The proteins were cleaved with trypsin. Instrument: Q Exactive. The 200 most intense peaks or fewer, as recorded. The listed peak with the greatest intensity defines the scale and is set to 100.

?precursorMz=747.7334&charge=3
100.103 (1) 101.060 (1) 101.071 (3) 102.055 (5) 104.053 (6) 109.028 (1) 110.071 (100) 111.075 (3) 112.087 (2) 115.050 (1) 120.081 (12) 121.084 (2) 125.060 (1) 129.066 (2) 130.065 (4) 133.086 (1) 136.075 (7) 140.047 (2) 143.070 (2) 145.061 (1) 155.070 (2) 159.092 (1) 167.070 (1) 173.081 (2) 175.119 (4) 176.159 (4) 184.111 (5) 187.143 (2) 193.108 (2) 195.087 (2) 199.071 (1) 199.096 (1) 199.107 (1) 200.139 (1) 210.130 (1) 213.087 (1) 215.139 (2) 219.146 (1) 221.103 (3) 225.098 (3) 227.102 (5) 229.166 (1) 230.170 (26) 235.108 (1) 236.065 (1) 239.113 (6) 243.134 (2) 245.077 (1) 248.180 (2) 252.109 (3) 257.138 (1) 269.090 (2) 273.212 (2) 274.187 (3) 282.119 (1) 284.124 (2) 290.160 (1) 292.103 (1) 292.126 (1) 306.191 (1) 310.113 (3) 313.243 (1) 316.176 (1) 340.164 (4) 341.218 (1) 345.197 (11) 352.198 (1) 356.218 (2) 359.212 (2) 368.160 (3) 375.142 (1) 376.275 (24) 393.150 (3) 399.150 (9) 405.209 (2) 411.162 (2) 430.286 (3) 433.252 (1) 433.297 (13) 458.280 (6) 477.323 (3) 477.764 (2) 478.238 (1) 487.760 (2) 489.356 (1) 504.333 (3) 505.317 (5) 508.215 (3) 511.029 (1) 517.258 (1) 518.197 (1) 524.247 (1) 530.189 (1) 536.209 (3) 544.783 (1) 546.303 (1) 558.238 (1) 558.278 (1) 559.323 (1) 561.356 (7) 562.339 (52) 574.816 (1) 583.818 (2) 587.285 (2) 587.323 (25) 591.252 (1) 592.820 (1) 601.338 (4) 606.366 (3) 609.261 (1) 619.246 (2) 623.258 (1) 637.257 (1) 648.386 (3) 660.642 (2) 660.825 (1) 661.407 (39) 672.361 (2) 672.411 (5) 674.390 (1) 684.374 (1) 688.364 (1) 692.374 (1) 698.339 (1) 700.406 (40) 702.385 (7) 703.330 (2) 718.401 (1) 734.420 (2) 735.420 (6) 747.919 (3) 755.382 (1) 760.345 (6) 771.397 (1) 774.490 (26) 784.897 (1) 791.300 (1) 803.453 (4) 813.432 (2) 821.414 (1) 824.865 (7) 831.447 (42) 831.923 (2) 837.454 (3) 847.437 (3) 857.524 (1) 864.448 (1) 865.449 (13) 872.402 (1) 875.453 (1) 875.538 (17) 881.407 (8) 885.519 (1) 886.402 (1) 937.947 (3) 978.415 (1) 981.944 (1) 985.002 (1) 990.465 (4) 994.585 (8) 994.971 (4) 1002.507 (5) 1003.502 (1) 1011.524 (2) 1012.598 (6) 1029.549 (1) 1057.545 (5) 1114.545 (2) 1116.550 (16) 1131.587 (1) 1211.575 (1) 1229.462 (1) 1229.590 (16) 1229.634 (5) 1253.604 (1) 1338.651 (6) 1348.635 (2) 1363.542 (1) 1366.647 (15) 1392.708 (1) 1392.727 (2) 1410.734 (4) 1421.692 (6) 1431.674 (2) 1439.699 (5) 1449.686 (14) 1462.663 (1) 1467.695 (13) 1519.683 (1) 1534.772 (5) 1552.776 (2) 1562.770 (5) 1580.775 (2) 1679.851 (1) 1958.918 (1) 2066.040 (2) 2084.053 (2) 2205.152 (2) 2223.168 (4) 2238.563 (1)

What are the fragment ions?
102.055,E immonium
104.053,M immonium
110.071,H immonium
111.075,H immonium 13C
187.143,internal TL-CO
199.107,internal PE-CO
215.139,internal TL
221.103,internal HT-H2O
227.102,internal PE
230.170,cleaved tag
239.113,internal HT
243.134,internal IE
284.124,internal PEG
310.113,internal GDH
345.197,b1
352.198,internal HTL
356.218,internal IEL
376.275,y1
399.150,internal PEGD
411.162,internal GDHT
430.286,a2
458.280,b2
505.317,y2
536.209,internal PEGDH
559.323,a3
562.339,y3
583.818,y9-H2O^2+
587.323,b3
592.820,y9^2+
637.257,internal PEGDHT
661.407,y4
672.411,a4
700.406,b4
771.397,y12^2+
774.490,y5
803.453,a5
813.432,b5-H2O
831.447,b5
857.524,y6-H2O
875.538,y6
994.585,y7-H2O
1012.598,y7
1029.549,a7
1057.545,b7
1211.575,b9-H2O
1229.590,b9
1338.651,a10
1348.635,b10-H2O
1366.647,b10
1392.727,y11-H2O
1410.734,y11
1439.699,a11
1449.686,b11-H2O
1467.695,b11
1552.776,a12
1562.770,b12-H2O
1580.775,b12
1679.851,b13

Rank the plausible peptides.
(tmt)-DIELMPEGDHTLVGEK(tmt) (prob. 99%)

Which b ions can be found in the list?
b1, b2, b3, b4, b5, b7, b9, b10, b11, b12 and b13.

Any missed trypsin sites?
No, none.

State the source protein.
ABC transporter domain-containing protein (NEMVEDRAFT_v1g123286, A7SM16), residues 1 to 16.